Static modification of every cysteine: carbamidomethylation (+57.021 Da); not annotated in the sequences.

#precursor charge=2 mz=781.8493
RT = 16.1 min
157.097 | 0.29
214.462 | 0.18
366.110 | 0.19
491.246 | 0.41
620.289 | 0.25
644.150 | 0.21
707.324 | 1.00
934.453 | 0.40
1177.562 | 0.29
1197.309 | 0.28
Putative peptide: GVNDNENISENTEK
P(correct): 90%
PTMs: none; Monoisotopic mass: 1561.6856 Da; Intensity explained: 67%; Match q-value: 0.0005; Precursor neutral mass: 1561.684 Da; Order not fixed by the main ion series: G1-V2, N3-E6, N7-I8, N11-K14
Peak labels: b2 157.097, y4 491.246, y5 620.289, y6 707.324, y8 934.453

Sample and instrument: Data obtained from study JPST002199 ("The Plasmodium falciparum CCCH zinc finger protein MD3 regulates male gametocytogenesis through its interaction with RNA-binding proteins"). BioID proximity labelling in gametocytes, streptavidin enrichment of biotinylated proteins, then LC-MS/MS proteomics. Sample conditions: organism: Plasmodium falciparum. Proteins were subjected to digestion with trypsin. Fragmented using HCD.